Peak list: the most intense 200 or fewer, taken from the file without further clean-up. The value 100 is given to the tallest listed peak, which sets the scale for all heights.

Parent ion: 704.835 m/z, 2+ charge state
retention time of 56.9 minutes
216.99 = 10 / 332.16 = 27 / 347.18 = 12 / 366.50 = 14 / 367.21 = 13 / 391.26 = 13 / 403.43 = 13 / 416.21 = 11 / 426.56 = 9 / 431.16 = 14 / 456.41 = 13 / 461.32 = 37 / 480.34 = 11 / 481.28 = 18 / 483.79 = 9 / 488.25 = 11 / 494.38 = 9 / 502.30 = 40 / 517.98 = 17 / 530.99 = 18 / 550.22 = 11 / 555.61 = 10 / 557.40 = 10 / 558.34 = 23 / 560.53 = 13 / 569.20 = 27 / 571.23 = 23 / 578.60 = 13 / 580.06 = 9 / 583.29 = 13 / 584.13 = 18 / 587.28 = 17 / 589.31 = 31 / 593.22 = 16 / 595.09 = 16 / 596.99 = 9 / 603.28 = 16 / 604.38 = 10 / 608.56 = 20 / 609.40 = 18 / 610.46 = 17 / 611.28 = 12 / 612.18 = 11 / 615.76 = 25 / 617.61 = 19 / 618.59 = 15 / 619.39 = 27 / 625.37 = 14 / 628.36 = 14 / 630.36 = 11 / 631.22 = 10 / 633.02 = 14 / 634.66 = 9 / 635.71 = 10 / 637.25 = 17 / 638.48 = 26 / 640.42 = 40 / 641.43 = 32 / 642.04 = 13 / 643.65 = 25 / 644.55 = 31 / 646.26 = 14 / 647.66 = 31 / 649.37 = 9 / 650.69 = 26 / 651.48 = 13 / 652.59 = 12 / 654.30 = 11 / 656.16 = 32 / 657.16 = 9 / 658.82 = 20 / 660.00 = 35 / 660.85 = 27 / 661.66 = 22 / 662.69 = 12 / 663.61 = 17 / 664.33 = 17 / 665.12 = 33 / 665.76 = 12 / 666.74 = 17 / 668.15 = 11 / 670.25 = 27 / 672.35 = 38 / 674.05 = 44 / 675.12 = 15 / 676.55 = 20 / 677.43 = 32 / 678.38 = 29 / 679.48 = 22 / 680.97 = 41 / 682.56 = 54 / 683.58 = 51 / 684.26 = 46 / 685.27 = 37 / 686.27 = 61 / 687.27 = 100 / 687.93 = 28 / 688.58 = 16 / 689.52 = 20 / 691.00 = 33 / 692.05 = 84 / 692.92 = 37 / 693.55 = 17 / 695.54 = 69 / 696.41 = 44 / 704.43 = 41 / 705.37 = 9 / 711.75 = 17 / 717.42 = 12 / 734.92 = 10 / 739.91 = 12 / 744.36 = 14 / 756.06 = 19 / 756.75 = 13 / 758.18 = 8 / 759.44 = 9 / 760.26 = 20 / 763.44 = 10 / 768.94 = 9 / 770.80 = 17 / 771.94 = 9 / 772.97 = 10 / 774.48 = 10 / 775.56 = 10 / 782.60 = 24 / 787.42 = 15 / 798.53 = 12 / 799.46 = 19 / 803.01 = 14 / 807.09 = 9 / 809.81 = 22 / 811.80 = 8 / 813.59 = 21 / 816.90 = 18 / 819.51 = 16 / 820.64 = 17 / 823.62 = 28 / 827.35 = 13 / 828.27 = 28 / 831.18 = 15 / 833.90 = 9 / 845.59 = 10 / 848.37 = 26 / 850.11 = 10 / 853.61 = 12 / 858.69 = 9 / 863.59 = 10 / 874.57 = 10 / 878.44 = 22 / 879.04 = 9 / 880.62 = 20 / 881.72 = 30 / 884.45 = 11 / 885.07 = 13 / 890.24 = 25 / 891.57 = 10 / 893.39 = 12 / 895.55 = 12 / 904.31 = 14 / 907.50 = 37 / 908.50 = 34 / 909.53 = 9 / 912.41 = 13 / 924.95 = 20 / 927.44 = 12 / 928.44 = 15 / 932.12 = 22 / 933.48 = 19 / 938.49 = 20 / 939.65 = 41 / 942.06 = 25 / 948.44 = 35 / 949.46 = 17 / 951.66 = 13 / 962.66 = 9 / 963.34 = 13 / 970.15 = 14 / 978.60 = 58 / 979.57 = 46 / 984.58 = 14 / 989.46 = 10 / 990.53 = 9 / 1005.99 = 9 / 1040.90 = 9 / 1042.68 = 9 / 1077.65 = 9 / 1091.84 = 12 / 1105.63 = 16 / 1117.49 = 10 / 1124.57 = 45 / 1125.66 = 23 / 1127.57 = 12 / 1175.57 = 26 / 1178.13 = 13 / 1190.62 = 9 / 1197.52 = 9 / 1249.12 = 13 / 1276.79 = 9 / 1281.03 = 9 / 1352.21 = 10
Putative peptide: DTDVASEMVNLSK (prob. 0.99)
Modifications: none | Elemental formula: C57H97N15O24S | Explained intensity: 13% | Backbone bonds with an ion: 8 of 12 | Measured neutral mass: 1407.655 Da | Residues whose order the peaks leave open: T2-D3, E7-V9, S12-K13
Assignments:
b3 332.16
y3 347.18
b4 431.16
y4 461.32
b5 502.30
b6-H2O 571.23
b6 589.31
y12(2+) 647.66
p-H2O(2+) 695.54
y8 907.50
b9 948.44
b9 M+1 949.46
y9 978.60
y9 M+1 979.57
y10 1077.65
b11 1175.57

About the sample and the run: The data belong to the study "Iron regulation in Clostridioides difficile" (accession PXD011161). Taxon: Clostridioides difficile 050-P50-2011. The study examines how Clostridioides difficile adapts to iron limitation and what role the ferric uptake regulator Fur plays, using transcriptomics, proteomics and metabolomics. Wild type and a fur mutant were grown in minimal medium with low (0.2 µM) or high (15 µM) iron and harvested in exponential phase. Experimental condition: material: cells (cytoplasmic proteome); genotype: wild type; treatment: low iron; dose: 0.2 µM iron; time: exponential growth phase; medium: Clostridium difficile minimal medium (CDMM). Digest: trypsin. Instrument: LTQ Orbitrap Elite, CID. Low-resolution MS/MS; allow 0.5 m/z on fragment masses.